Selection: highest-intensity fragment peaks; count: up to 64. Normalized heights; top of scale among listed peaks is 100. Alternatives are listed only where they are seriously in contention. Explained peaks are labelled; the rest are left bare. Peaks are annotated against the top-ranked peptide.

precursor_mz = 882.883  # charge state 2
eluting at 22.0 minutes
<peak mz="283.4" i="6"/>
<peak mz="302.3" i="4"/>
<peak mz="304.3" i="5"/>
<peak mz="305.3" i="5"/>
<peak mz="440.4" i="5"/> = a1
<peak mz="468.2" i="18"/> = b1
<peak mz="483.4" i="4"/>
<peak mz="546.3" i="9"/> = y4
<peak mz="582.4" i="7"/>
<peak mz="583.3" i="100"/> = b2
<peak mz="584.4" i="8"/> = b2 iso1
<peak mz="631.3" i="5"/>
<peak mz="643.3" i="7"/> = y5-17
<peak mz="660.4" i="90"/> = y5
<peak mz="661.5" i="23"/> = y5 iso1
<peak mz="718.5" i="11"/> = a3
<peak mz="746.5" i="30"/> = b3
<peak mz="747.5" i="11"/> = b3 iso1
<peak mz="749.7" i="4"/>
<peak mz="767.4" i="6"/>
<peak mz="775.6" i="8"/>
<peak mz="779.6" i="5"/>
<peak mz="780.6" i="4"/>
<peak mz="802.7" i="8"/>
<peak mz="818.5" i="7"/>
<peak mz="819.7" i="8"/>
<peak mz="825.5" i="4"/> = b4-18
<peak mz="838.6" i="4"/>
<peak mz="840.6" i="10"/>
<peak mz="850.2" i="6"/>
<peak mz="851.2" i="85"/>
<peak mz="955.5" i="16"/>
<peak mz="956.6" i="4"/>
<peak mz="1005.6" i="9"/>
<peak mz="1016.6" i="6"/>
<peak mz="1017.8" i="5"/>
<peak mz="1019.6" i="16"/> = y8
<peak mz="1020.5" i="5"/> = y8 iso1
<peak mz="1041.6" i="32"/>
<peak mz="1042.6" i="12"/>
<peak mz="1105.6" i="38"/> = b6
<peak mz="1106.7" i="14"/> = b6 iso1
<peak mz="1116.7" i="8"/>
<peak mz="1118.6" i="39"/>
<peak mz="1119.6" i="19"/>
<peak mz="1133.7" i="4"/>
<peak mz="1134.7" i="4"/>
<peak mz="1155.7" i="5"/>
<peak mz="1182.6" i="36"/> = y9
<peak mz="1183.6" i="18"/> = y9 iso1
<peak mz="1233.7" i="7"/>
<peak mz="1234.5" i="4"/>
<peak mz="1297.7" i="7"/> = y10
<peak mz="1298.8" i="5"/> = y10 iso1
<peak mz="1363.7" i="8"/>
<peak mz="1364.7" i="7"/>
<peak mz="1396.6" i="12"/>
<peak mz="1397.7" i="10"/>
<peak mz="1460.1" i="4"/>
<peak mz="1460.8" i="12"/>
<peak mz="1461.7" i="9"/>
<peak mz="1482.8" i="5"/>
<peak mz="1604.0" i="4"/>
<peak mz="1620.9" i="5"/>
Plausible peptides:
1. [+304.2054]-YDYPM[+15.9949]DNPNC[+57.0215]R (0.99)
PTMs: an iTRAQ 8-plex tag on the N-terminus, oxidation on M5 and carbamidomethylation on C10
Formula: C67[13C]7H109N20[15N]O25S2
Share of listed intensity explained: 51%
Source protein: Phosphatidylinositol 4-kinase type 2-alpha (Pi4k2a, Q99M64)
Residues: 317-327
Order not fixed by the main ion series: P4-D6, P8-R11

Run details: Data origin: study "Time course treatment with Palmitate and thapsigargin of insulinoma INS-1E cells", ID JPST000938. This sample is of Rattus rattus origin. Experimental condition: material: INS-1E insulinoma cells; strain: INS-1E. Enzyme used for proteolysis: trypsin. Run on LTQ Orbitrap Velos, fragmented with CID. Fragment m/z values are accurate only to about 0.5.